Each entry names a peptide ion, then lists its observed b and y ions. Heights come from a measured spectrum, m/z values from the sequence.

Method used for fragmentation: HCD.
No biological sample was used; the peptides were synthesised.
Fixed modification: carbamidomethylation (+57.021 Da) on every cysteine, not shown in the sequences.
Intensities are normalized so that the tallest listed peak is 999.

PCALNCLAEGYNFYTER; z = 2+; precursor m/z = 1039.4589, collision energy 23
175.119	160	y1
258.091	320	b2
304.162	70	y2
329.128	380	b3
405.209	370	y3
442.212	440	b4
556.255	340	b5
568.273	270	y4
715.341	210	y5
716.285	180	b6
829.370	729	b7
900.407	300	b8
910.917	50	y15^2
990.933	70	y16^2
992.447	250	y7
1029.449	470	b9
1049.469	999	y8
1086.471	80	b10
1178.511	689	y9
1249.534	949	b11
1362.632	380	y11
1522.663	390	y12
1636.706	460	y13
1673.709	160	b14
1749.790	150	y14
1820.827	230	y15

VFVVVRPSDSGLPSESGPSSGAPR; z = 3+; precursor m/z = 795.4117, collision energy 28
175.119	20	y1
247.144	300	b2
272.172	110	y2
336.177	100	y7^2
343.209	20	y3
346.213	150	b3
364.688	20	y8^2
400.230	90	y4
408.204	10	y9^2
445.281	60	b4
472.725	10	y10^2
487.262	80	y5
544.349	10	b5
564.768	999	y12^2
572.311	30	b11^2
574.294	60	y6
621.310	20	y13^2
628.854	20	b12^2
671.347	400	y7
700.450	120	b6
728.369	410	y8
815.401	529	y9
842.892	20	y18^2
920.943	50	y19^2
944.443	210	y10
970.477	100	y20^2
999.562	90	b9
1020.011	170	y21^2
1021.513	30	b21^2
1031.475	290	y11
1069.545	280	y22^2
1086.594	20	b10
1128.528	719	y12
1143.080	30	y23^2
1143.616	450	b11
1256.700	889	b12
1385.666	20	y15
1440.785	10	b14
1569.827	10	b15
1713.881	10	b17

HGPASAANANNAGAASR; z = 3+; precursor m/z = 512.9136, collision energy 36
175.119	190	y1
195.088	200	b2
261.127	90	b6^2
262.151	80	y2
296.646	80	b7^2
333.188	160	y3
363.178	120	b4
404.225	200	y4
450.210	120	b5
461.247	999	y5
503.228	350	b11^2
521.247	420	b6
532.284	460	y6
592.284	370	b7
646.327	300	y7
706.327	400	b8
760.370	250	y8
777.364	170	b9
831.407	80	y9
891.407	100	b10

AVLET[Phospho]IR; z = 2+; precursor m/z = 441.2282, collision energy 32
171.113	889	b2
175.119	460	y1
284.197	50	b3
288.203	679	y2
356.175	230	y5^2
405.710	20	y6^2
469.217	110	y3
598.260	320	y4
711.344	999	y5
810.412	30	y6

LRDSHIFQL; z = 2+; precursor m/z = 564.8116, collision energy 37
132.102	30	y1
260.160	40	y2
270.192	20	b2
305.159	320	b5^2
361.701	160	b6^2
385.219	40	b3
435.235	50	b7^2
472.251	60	b4
499.264	20	b8^2
609.310	999	b5
722.394	210	b6
869.463	100	b7

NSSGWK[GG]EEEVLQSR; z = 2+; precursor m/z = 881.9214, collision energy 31
175.119	60	y1
202.082	140	b2
262.151	230	y2
289.114	40	b3
346.136	60	b4
390.210	260	y3
503.294	390	y4
532.215	110	b5
602.362	180	y5
616.318	120	y9^2
709.357	210	y10^2
731.405	240	y6
737.868	110	y11^2
774.353	130	b6
781.384	190	y12^2
824.900	340	y13^2
860.447	529	y7
989.490	999	y8
1231.628	639	y9
1417.707	120	y10
1474.729	200	y11
1561.760	60	y12

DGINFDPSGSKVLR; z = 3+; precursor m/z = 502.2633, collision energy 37
173.056	60	b2
175.119	110	y1
286.140	30	b3
288.203	50	y2
330.214	40	y6^2
373.730	140	y7^2
387.271	90	y3
422.256	889	y8^2
479.769	110	y9^2
515.366	50	y4
553.304	30	y10^2
602.398	60	y5
610.325	30	y11^2
659.420	250	y6
746.452	360	y7
843.505	999	y8
958.532	160	y9

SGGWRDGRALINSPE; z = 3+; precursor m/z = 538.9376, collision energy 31
145.061	20	b2
148.060	190	y1
245.113	769	y2
332.145	70	y3
436.710	10	b8^2
472.228	20	b9^2
528.770	90	b10^2
585.312	170	b11^2
642.334	529	b12^2
659.290	80	b6
672.356	450	y6
685.850	999	b13^2
734.376	20	b14^2
764.387	10	y14^2

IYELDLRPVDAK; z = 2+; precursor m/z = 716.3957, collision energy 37
147.113	370	y1
218.150	699	y2
277.155	579	b2
333.177	130	y3
399.745	60	y7^2
406.197	230	b3
432.245	10	y4
513.801	30	y9^2
529.298	240	y5
578.322	40	y10^2
634.308	40	b5
659.854	90	y11^2
685.399	120	y6
798.483	999	y7
903.493	70	b7
913.510	290	y8
1026.594	280	y9
1099.615	10	b9
1155.637	430	y10
1214.642	290	b10
1285.679	10	b11
1318.700	220	y11

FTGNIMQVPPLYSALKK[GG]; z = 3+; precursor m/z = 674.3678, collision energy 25
249.123	20	b2
261.156	30	y1
389.251	30	y2
412.237	20	y6^2
420.188	20	b4
502.335	40	y3
517.306	30	y8^2
533.272	60	b5
565.832	999	y9^2
573.372	40	y4
615.366	20	y10^2
660.404	120	y5
664.312	30	b6
744.916	10	y12^2
792.371	80	b7
823.467	140	y6
886.990	20	y15^2
891.439	220	b8
936.551	30	y7
988.492	20	b9
1033.604	130	y8
1130.657	180	y9
1198.629	40	b11
1229.725	10	y10